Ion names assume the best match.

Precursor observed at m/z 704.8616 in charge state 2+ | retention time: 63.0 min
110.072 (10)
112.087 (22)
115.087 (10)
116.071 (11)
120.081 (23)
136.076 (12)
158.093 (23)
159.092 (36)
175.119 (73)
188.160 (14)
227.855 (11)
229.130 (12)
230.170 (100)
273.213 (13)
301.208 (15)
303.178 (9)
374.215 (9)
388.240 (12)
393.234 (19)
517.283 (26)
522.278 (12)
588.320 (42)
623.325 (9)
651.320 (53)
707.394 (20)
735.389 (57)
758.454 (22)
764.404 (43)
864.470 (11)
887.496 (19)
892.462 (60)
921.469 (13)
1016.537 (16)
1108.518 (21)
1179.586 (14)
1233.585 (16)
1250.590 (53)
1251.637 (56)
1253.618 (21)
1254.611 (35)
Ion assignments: 175.119 (y1 +R), 374.215 (y4 +GAA), 1108.518 (y10), 301.208 (b1 +[+229.1629]-A), 388.240 (b2 +S), 517.283 (b3 +E), 588.320 (b4 +A), 735.389 (b5 +F), 921.469 (b6 +W), 158.093 (y1-NH3), 229.130 (y2-NH3), 273.213 (a1), 707.394 (a5), 112.087 (Imm-R-NH3), 120.081 (Imm-F), 159.092 (Imm-W), 230.170 (intact tag)
Candidate: [+229.1629]-ASEAFWNGAAR
Confidence: almost certain, 99%
Modified residues: a TMT 6/10/11-plex tag on the N-terminus
Theoretical neutral mass: 1407.7098 Da
Precursor mass error: -0.8 ppm
Matched intensity: 49%
Cleavages seen: 8 of 10
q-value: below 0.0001
Protein match: Aspartyl-tRNA synthetase, mitochondrial, isoform D (AspRS-m, M9PDL2)
Species: Drosophila melanogaster
Observed mass: 1407.709 Da
Order taken from the database: G8-A10

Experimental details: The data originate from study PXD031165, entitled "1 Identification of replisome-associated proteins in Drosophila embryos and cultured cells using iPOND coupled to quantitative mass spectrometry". Organism(s): Drosophila melanogaster. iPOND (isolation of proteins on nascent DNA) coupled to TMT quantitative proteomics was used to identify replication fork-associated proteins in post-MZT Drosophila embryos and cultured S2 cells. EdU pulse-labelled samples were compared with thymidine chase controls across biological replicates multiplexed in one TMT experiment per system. The sample: extract: iPOND streptavidin pull-down of EdU-labelled nascent chromatin; multiplexed conditions: EdU pulse and thymidine chase replicates. Proteins were subjected to digestion with trypsin. Frag. method: HCD.